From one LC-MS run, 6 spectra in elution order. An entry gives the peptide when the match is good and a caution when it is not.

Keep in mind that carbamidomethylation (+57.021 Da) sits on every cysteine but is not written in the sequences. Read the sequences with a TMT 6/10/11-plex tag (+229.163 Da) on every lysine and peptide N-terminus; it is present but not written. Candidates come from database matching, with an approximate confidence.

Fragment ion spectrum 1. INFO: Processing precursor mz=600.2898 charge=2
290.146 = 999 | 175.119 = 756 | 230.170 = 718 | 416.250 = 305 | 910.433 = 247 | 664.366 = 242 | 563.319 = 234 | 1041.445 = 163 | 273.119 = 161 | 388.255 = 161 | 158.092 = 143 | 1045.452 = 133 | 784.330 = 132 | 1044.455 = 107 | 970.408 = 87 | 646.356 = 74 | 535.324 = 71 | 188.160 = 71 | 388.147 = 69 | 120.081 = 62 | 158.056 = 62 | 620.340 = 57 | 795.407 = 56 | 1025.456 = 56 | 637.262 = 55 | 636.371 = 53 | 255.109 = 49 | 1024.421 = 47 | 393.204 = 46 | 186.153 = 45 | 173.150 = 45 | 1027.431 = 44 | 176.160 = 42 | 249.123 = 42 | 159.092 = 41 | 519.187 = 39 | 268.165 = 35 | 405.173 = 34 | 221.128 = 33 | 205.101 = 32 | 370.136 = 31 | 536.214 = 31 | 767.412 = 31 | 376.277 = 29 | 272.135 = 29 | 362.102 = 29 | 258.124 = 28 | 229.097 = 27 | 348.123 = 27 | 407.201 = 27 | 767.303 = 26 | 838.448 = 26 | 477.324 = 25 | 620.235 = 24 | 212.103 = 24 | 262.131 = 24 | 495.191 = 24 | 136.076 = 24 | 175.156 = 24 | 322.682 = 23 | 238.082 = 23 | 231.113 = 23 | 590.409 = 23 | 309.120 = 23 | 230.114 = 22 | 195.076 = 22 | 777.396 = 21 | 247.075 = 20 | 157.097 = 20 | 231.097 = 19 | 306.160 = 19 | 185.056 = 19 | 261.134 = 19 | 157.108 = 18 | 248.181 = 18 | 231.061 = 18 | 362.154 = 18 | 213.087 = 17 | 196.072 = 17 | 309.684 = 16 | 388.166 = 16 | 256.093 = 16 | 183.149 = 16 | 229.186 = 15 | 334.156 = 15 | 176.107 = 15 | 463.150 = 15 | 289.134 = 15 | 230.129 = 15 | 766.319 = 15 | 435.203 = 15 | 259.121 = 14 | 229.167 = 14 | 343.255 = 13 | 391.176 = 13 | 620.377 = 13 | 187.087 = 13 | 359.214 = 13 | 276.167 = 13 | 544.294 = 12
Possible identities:
1. WFTMDDR, probability 99%
Mods: only the fixed ones | Formula: C51[13C]4H79N12[15N]O15S | Matched intensity: 73% | Backbone bonds with an ion: 6 of 6 | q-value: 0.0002 | Order taken from the database: none
Peak annotations: 120.081: imm(F), 157.108: y1-18, 158.092: y1-17, 159.092: imm(W), 175.119: y1, 221.128: int FT-28, 230.170: tag ion, 231.061: int DD, 231.113: int FT-18, 247.075: int MD, 249.123: int FT, 272.135: y2-18, 273.119: y2-17, 290.146: y2, 348.123: int TMD, 362.102: int MDD, 388.147: y3-17, 388.255: a1, 405.173: y3, 416.250: b1, 463.150: int TMDD, 495.191: int FTMD, 519.187: y4-17, 535.324: a2, 536.214: y4, 563.319: b2, 620.235: y5-17, 636.371: a3, 637.262: y5, 646.356: b3-18, 664.366: b3, 766.319: y6-18, 767.303: y6-17, 767.412: a4, 777.396: b4-18, 784.330: y6, 795.407: b4, 910.433: b5, 1025.456: b6

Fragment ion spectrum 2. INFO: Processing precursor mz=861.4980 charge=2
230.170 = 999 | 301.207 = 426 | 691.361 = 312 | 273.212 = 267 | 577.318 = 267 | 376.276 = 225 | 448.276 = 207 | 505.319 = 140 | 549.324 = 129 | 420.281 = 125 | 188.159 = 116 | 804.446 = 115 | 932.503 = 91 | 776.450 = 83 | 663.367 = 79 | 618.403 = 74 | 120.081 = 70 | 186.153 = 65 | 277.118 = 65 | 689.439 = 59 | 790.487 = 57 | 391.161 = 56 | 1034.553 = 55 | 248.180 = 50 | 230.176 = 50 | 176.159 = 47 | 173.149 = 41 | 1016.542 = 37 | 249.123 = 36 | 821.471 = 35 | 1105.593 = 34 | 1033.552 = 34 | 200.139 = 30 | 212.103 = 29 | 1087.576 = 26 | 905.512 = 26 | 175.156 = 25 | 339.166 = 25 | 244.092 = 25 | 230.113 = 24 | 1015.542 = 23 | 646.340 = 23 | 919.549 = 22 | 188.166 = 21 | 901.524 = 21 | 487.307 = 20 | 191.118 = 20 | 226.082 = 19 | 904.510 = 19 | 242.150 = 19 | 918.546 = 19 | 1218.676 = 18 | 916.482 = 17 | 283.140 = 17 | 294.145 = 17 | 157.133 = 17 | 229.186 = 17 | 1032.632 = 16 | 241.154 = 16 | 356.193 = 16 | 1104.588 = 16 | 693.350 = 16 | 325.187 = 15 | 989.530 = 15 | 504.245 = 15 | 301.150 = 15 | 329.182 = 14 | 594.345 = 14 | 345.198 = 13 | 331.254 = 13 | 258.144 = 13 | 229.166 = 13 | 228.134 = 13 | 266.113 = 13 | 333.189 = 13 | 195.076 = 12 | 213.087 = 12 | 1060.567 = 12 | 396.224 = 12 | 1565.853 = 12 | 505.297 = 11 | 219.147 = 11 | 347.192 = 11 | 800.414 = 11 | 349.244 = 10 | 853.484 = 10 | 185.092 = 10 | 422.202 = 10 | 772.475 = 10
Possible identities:
1. AFENLQTAIEK, probability 99%
Mods: only the fixed ones | Formula: C72[13C]8H130N16[15N]2O23 | Matched intensity: 79% | Backbone bonds with an ion: 10 of 10 | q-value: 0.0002 | Order taken from the database: none
Peak annotations: 120.081: imm(F), 200.139: int NL-28, 212.103: int QT-18, 226.082: int EN-18, 228.134: int NL, 230.113: int QT, 230.170: tag ion, 242.150: int LQ, 244.092: int EN, 249.123: int FE-28, 273.212: a1, 277.118: int FE, 283.140: int QTA-18, 301.150: int QTA, 301.207: b1, 356.193: int NLQ, 376.276: y1, 391.161: int FEN, 420.281: a2, 448.276: b2, 487.307: y2-18, 504.245: int FENL, 505.319: y2, 549.324: a3, 577.318: b3, 618.403: y3, 663.367: a4, 689.439: y4, 691.361: b4, 772.475: y5-18, 776.450: a5, 790.487: y5, 804.446: b5, 901.524: y6-17, 904.510: a6, 918.546: y6, 932.503: b6, 1015.542: b7-18, 1033.552: b7, 1104.588: b8

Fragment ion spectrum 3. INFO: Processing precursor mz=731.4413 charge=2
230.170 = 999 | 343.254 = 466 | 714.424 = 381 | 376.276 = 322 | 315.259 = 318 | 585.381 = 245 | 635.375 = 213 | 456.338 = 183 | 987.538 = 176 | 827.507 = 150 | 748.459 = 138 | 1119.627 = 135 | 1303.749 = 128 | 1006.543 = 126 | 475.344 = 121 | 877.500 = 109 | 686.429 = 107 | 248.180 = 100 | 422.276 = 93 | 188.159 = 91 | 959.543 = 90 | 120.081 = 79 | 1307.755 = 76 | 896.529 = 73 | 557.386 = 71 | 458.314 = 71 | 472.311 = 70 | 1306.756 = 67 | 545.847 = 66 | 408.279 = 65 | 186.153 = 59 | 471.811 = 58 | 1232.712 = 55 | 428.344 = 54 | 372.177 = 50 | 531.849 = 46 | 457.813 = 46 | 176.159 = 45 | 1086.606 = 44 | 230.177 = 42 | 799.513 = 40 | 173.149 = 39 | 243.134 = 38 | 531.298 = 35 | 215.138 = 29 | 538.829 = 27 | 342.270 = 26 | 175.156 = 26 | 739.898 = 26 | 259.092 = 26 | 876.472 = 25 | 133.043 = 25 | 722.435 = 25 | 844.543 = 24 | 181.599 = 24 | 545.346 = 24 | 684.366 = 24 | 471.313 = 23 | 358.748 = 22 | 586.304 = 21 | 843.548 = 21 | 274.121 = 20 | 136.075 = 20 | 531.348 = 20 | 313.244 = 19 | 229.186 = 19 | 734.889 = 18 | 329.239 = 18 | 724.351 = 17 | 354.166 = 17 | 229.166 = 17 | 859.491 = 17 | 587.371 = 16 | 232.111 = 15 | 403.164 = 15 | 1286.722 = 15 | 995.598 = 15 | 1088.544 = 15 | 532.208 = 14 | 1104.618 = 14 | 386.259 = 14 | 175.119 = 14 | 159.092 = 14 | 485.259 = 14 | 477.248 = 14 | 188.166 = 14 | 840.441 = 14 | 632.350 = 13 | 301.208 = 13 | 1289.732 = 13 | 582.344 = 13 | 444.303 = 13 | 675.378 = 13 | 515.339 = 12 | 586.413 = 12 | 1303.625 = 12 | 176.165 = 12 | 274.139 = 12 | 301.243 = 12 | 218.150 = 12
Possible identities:
1. LIEELCVK, probability 99%
Mods: only the fixed ones | Formula: C60[13C]8H118N12[15N]2O18S | Matched intensity: 69% | Backbone bonds with an ion: 7 of 7 | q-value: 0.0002 | Order taken from the database: none
Peak annotations: 133.043: imm(C(cam)), 215.138: int IE-28, 230.170: tag ion, 243.134: int IE, 259.092: int EE, 274.121: int LC, 315.259: a1, 343.254: b1, 354.166: int IEE-18, 372.177: int IEE, 376.276: y1, 403.164: int ELC, 428.344: a2, 456.338: b2, 458.314: y2-17, 475.344: y2, 485.259: int IEEL, 532.208: int EELC, 557.386: a3, 585.381: b3, 635.375: y3, 686.429: a4, 714.424: b4, 722.435: precursor-18^2+, 748.459: y4, 799.513: a5, 827.507: b5, 859.491: y5-18, 877.500: y5, 959.543: a6, 987.538: b6, 1006.543: y6, 1086.606: b7, 1119.627: y7

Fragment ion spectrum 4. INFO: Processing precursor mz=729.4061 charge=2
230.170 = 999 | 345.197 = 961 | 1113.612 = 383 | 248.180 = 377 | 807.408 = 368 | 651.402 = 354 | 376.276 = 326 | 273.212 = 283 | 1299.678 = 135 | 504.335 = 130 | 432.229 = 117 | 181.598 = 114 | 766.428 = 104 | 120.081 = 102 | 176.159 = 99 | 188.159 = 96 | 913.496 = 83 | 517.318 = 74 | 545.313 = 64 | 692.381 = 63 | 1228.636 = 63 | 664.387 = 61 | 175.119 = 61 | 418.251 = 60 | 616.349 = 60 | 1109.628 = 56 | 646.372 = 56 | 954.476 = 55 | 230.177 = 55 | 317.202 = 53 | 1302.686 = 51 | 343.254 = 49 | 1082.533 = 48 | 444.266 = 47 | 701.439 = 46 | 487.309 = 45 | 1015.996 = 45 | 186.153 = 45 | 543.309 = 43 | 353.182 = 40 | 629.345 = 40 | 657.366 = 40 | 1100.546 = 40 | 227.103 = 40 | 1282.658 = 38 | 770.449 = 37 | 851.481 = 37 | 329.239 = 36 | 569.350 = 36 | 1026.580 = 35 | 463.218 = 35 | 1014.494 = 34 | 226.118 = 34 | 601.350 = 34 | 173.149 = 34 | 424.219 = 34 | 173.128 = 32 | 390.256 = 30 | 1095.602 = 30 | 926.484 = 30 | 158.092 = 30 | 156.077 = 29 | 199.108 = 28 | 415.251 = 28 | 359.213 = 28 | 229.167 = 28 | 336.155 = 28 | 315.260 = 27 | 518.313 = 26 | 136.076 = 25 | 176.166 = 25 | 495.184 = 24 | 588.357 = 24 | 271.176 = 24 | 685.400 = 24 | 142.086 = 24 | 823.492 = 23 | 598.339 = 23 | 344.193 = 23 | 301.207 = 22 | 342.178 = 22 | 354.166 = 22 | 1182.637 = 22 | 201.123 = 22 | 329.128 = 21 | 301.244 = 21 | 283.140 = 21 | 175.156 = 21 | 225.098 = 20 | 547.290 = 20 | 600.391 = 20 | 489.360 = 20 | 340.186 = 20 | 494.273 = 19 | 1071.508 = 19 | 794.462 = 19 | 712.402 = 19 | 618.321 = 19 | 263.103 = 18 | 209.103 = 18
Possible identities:
1. DSLFDQFK, probability 60%
2. DSLFQDFK, probability 15%
3. another sequence or form, probability 25%
The order of two neighbouring residues is in doubt.
Peak annotations for the first candidate: 120.081: imm(F), 173.128: int SL-28, 201.123: int SL, 230.170: tag ion, 263.103: int FD, 317.202: a1, 345.197: b1, 376.276: y1, 432.229: b2, 463.218: int SLFD, 517.318: a3, 545.313: b3, 651.402: y3, 664.387: a4, 692.381: b4, 766.428: y4, 807.408: b5, 913.496: y5, 1026.580: y6, 1082.533: b7, 1095.602: y7-18, 1113.612: y7

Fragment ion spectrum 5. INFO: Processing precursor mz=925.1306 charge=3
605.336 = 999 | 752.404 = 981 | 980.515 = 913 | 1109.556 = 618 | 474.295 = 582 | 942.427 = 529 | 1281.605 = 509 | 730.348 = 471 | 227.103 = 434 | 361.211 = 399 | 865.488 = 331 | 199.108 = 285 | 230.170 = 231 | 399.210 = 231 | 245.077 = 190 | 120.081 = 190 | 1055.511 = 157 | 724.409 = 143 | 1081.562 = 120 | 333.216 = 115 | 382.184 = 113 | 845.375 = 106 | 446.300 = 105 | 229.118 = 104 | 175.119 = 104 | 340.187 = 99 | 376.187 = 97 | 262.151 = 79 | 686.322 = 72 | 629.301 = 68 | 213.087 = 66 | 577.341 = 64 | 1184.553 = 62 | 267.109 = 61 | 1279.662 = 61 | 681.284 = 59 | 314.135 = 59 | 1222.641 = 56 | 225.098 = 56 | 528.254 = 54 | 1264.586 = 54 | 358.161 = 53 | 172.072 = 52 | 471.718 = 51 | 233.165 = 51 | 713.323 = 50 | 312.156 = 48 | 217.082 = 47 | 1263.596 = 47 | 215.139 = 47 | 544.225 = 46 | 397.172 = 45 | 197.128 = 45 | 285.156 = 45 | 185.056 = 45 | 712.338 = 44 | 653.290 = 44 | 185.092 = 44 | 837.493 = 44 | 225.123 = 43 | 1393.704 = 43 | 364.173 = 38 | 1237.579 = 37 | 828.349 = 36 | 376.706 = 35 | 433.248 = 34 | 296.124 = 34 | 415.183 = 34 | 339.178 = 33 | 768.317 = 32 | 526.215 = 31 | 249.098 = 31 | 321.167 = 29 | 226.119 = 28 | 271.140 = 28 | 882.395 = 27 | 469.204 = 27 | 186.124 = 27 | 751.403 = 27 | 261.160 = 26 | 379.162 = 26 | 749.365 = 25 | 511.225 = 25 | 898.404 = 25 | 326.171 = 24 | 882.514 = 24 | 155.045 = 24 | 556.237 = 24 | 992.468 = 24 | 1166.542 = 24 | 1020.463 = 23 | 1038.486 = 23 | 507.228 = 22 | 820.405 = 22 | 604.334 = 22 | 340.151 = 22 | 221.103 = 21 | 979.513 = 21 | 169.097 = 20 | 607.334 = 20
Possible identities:
1. MIMFLDELGNVPELPDTTEHSR, probability 99%
Mods: only the fixed ones | Formula: C118[13C]4H194N29[15N]O39S2 | Matched intensity: 91% | Backbone bonds with an ion: 21 of 21 | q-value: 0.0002 | Order taken from the database: none
Peak annotations: 120.081: imm(F), 172.072: int GN, 175.119: y1, 185.092: int PD-28, 197.128: int VP, 199.108: int PE-28, 213.087: int PD, 217.082: int DT, 225.098: int HS, 227.103: int PE, 229.118: int LD, 230.170: tag ion, 233.165: int FL-28, 245.077: int DE, 249.098: int EH-18, 261.160: int FL, 262.151: y2, 267.109: int EH, 271.140: int GNV, 285.156: int LGN, 296.124: int PDT-18, 314.135: int PDT, 326.171: int VPE, 333.216: a1, 340.151: int LDE-18, 340.187: int PEL, 358.161: int LDE, 361.211: b1, 376.187: int FLD, 382.184: y3-17, 399.210: y3, 415.183: int DELG, 446.300: a2, 469.204: int TTEH, 471.718: y8^2+, 474.295: b2, 507.228: int MFLD, 511.225: y4-17, 528.254: y4, 544.225: int PDTTE, 577.341: a3, 605.336: b3, 629.301: y5, 681.284: int PDTTEH, 712.338: y6-18, 713.323: y6-17, 724.409: a4, 730.348: y6, 752.404: b4, 828.349: y7-17, 837.493: a5, 845.375: y7, 865.488: b5, 942.427: y8, 980.515: b6, 1038.486: y9-17, 1055.511: y9, 1081.562: a7, 1109.556: b7, 1166.542: y10-18, 1184.553: y10, 1222.641: b8, 1263.596: y11-18, 1264.586: y11-17, 1279.662: b9, 1281.605: y11, 1393.704: b10

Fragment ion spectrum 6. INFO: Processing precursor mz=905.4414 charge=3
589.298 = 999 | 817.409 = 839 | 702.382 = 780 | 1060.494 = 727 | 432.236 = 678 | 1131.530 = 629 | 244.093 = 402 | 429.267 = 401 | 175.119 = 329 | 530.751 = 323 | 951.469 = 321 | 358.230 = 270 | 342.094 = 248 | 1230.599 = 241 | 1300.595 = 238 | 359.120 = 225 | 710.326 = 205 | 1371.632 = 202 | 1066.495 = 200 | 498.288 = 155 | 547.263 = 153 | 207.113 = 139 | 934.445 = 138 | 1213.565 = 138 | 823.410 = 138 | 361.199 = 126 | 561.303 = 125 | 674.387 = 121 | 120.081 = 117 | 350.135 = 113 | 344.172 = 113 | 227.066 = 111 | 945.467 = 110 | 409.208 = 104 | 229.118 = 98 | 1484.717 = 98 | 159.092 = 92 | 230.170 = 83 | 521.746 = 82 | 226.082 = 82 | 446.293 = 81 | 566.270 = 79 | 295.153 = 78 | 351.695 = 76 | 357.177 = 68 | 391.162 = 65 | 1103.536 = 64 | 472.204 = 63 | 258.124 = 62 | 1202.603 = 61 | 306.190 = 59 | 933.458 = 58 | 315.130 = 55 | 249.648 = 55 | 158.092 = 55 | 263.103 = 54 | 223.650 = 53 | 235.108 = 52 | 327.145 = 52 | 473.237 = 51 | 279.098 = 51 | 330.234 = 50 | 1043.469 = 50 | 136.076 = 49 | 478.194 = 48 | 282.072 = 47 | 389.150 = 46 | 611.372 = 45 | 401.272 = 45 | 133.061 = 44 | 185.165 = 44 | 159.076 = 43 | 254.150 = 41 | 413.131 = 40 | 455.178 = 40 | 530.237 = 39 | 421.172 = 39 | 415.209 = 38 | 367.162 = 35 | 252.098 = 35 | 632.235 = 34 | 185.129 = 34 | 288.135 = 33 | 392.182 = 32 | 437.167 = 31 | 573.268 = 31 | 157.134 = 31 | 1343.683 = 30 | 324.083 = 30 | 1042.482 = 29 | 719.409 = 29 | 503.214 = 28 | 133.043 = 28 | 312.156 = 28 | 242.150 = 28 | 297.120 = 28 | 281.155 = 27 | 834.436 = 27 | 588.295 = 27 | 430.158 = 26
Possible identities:
1. QACLDQDAVIASFDQLYDAWR, probability 99%
Mods: only the fixed ones | Formula: C117[13C]4H181N30[15N]O38S | Matched intensity: 82% | Backbone bonds with an ion: 20 of 20 | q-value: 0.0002 | Order taken from the database: none
Peak annotations: 120.081: imm(F), 133.043: imm(C(cam)), 136.076: imm(Y), 157.134: int IA-28, 158.092: y1-17, 159.076: int AS, 159.092: imm(W), 175.119: y1, 185.129: int IA, 207.113: int SF-28, 229.118: int LD, 230.170: tag ion, 235.108: int SF, 242.150: int QL, 244.093: int DQ, 258.124: int AW, 263.103: int FD, 279.098: int YD, 315.130: int QDA, 330.234: a1, 344.172: y2-17, 350.135: int SFD, 357.177: int LDQ, 358.230: b1, 359.120: int DQD, 361.199: y2, 389.150: int CLD, 391.162: int FDQ, 392.182: int LYD, 401.272: a2, 415.209: y3-17, 421.172: int ASFD, 429.267: b2, 430.158: int DQDA, 432.236: y3, 472.204: int LDQD, 478.194: int SFDQ, 530.237: y4-17, 547.263: y4, 561.303: a3, 589.298: b3, 674.387: a4, 702.382: b4, 710.326: y5, 817.409: b5, 823.410: y6, 933.458: y7-18, 934.445: y7-17, 945.467: b6, 951.469: y7, 1042.482: b7-18, 1043.469: b7-17, 1060.494: b7, 1066.495: y8, 1103.536: a8, 1131.530: b8, 1202.603: a9, 1213.565: y9, 1230.599: b9, 1300.595: y10, 1343.683: b10, 1371.632: y11, 1484.717: y12

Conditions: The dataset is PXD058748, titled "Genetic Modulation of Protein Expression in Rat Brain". Species: Rattus norvegicus. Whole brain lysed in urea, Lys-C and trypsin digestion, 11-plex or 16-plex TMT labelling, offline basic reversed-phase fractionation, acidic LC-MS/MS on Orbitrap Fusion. Recorded for this sample: material: whole brain. Digestion: trypsin. Instrument: Orbitrap Fusion (fragmentation by HCD).